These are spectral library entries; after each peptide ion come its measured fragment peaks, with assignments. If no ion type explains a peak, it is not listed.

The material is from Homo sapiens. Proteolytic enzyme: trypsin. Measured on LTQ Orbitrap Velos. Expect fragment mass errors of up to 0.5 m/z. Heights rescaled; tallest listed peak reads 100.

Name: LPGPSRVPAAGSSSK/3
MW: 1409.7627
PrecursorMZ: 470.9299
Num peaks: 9
304.1 27 y7²⁺
352.6 31 y8²⁺
403.1 33 b8²⁺
589.3 6 b13²⁺
607.2 100 y7
632.6 11 b14²⁺
707.3 19 b7
804.3 17 b8
805.1 4 b8 iso1
Match probability: 90%

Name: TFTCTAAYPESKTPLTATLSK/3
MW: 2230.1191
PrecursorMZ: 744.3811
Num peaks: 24
249.0 8 b2
435.1 3 b4-H2O
519.2 2 y5
573.7 6 y11²⁺
620.3 5 y6
625.2 4 b6
655.7 67 y19-H2O³⁺
687.0 27 y13²⁺
692.2 12 b13-H2O²⁺
696.2 5 b7
701.2 21 b13²⁺
768.5 24 y14²⁺
804.0 33 y15²⁺
806.4 3 b15²⁺
830.4 35 y8
831.3 10 y8 iso1
839.3 16 y16²⁺
859.2 5 b8
889.8 13 y17²⁺
931.5 4 y9
941.5 29 y18²⁺
983.4 13 y19-H2O²⁺ or y19-NH3²⁺
991.8 100 y19²⁺
1401.5 3 b13
Match probability: 99%